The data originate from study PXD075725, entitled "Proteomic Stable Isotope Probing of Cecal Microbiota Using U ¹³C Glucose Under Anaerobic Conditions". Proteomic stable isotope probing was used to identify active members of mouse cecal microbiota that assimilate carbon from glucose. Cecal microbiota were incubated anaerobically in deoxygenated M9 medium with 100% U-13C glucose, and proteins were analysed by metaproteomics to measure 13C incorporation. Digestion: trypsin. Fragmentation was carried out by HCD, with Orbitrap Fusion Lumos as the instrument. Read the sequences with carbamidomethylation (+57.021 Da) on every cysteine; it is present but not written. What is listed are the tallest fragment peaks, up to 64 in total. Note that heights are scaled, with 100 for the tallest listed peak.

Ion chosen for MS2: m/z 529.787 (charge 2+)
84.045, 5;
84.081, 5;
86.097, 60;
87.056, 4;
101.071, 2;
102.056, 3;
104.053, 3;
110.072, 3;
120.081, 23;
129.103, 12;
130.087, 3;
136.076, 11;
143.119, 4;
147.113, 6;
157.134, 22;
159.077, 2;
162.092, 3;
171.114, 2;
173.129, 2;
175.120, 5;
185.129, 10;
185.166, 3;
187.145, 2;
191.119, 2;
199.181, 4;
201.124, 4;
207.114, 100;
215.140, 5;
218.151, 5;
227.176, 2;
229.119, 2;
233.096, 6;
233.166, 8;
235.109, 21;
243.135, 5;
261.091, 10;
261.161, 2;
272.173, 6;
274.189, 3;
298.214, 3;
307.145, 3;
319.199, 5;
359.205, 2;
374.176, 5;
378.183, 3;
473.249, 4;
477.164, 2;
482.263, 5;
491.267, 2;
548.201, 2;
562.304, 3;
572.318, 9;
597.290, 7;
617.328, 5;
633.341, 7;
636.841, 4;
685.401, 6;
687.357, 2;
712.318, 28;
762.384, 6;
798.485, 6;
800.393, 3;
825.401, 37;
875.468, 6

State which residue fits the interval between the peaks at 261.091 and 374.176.
The gap comes to 113.085. The residue that fits is leucine or isoleucine (L/I), residue mass 113.084.

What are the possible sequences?
#1 MELIVNPSR (high)

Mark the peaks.
86.097 → immonium L/I
261.091 → b2
572.318 → y5
798.485 → y7
685.401 → y6
233.096 → a2
374.176 → b3
175.120 → y1
84.045 → immonium E-H2O
473.249 → y4
87.056 → immonium N
104.053 → immonium M
102.056 → immonium E
359.205 → y3
Likely also present: SFIDDYTAK (2+, m/z 530.25): y1 147.113, y2 218.151, b2 235.109, y3 319.199, y4 482.263, y5 597.290, y6 712.318, y7 825.401